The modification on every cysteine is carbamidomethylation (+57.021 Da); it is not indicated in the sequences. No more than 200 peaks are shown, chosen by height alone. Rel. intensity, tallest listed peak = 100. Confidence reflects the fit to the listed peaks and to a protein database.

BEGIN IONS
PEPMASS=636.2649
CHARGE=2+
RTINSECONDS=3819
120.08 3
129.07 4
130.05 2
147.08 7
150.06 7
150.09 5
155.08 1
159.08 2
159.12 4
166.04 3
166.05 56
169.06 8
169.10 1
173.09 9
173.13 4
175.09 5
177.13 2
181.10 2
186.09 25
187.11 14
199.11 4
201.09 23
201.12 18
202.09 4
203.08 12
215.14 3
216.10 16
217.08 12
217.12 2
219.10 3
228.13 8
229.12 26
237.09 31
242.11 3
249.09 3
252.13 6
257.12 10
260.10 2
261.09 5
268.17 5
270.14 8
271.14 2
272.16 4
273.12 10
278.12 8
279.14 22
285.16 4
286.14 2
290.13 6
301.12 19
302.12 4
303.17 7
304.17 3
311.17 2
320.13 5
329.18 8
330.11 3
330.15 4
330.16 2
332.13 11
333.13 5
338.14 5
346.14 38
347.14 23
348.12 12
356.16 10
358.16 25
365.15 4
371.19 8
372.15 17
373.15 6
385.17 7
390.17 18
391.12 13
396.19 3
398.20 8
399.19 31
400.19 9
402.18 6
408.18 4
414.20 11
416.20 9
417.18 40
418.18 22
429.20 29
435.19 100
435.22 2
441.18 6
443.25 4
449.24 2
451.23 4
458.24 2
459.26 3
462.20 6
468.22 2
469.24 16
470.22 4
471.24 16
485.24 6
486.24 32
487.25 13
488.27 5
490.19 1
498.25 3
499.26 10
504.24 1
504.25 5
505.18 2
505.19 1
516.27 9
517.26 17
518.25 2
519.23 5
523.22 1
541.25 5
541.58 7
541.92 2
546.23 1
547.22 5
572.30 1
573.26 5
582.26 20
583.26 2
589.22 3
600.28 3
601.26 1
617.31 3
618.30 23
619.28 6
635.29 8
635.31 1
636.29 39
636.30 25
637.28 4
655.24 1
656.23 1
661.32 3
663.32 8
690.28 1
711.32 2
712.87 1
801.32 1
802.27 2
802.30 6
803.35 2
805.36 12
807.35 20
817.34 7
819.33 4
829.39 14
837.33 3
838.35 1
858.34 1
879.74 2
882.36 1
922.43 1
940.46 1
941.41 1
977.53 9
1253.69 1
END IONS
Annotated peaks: 166.05 y(1) | 237.09 y(2) | 338.14 y(3) | 435.19 y(4) | 582.26 y(5) | 186.09 b(2) | 273.12 b(3) | 589.22 b(6) | 837.33 b(8) | 173.09 y(2)-CH4SO | 320.13 y(3)-H2O | 371.19 y(4)-CH4SO | 417.18 y(4)-H2O | 169.06 b(2)-NH3 | 819.33 b(8)-H2O | 252.13 internal-PTA-H2O | 270.14 internal-PTA | 120.08 immonium F | 418.18 y(4)-H2O M+1 | 583.26 y(5) M+1
Match: GQSSNDTFPTAM(+15.99), probability 0.99
Modified residues: oxidation on M12
Monoisotopic mass: 1270.5136 Da
Error: +1.3 ppm
Intensity explained: 26%
Neutral mass: 1270.515 Da
Order not shown by the fragments: G1-Q2, S4-D6

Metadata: The sample was obtained from Schaalia odontolytica. Sample details: material: cell wall; medium: brain heart infusion (BHI) broth; time: 24 h growth; extract: mutanolysin-released cell wall proteins. Digestion protease: trypsin. MS/MS acquired on Orbitrap Fusion.